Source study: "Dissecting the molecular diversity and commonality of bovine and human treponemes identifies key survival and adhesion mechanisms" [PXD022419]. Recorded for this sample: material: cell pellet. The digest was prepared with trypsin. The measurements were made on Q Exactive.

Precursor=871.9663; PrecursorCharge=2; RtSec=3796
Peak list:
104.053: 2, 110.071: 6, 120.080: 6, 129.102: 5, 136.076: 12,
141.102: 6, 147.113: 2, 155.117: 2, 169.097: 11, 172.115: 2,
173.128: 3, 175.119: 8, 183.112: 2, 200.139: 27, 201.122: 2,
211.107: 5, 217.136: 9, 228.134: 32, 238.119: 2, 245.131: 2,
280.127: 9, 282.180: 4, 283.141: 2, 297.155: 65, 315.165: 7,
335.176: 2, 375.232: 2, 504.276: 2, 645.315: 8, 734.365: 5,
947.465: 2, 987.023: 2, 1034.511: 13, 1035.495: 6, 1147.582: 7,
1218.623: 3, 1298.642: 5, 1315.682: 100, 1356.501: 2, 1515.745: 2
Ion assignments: 141.102 is PA-28 internal | 169.097 is PA internal | 173.128 is LS-28 internal | 175.119 is y1 | 183.112 is LS-18 internal | 200.139 is a2 | 201.122 is LS internal | 211.107 is b2-17 | 228.134 is b2 | 282.180 is IPA internal | 297.155 is b3-18 | 315.165 is b3 | 375.232 is y3 | 504.276 is y4 | 734.365 is y6 | 947.465 is y8 | 1034.511 is y9 | 1147.582 is y10 | 1218.623 is y11 | 1298.642 is y12-17 | 1315.682 is y12
Match: NLSIPAISNVTEESIR [99%]
Formula: C74H127N21O27; Bond coverage: 11 of 15; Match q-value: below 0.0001; From protein: V-type ATP synthase subunit I (HMPREF9195_00226, A0AA87TFG3); Protein positions: 451-466; Order not fixed by the main ion series: N1-L2, N9-V10, T11-E12, S14-I15